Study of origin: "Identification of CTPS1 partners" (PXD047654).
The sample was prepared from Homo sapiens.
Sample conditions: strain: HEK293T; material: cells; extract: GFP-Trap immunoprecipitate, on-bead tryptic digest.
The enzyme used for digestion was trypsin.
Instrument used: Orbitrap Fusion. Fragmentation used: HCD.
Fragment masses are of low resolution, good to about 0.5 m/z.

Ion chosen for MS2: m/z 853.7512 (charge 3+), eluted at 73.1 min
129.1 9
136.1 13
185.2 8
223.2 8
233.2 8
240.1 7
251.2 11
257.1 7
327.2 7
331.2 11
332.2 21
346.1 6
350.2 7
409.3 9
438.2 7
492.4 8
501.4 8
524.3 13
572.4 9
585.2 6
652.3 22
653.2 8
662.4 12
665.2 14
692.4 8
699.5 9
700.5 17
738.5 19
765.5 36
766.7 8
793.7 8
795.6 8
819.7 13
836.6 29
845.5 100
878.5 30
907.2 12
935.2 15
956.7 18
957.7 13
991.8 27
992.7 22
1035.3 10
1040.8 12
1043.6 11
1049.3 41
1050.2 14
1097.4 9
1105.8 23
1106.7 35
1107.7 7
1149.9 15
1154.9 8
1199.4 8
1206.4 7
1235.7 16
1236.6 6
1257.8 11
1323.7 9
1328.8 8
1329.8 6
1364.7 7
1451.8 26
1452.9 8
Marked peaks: y3 at 331.2 | y9 at 956.7 | y10 at 1043.6 | y12 at 1257.8 | y13 at 1328.8 | y13++ at 665.2 | y14++ at 738.5 | y17++ at 935.2 | y19++ at 1049.3 | y20++ at 1105.8 | b2 at 251.2 | b3 at 350.2 | y1-H2O at 129.1 | y5-H2O at 501.4 | b2-H2O at 233.2 | b3-H2O at 332.2 | b12-H2O++ at 700.5 | a2 at 223.2 | immonium Y at 136.1 | y9 13C at 957.7 | y13 13C at 1329.8
Candidate sequences:
#1 YSVLNNDDYFADVSPLRATSPSK	near certain, 99%
Mods: none
Molecular formula: C113H171N29O39
Explained intensity: 32%
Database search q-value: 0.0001
Protein match: Lysine-rich nucleolar protein 1 (KNOP1, Q1ED39)
Species: Homo sapiens
Measured neutral mass: 2558.232 Da
Order not fixed by the main ion series: Y1-S2, D7-Y9, D12-V13, P15-S20, P21-K23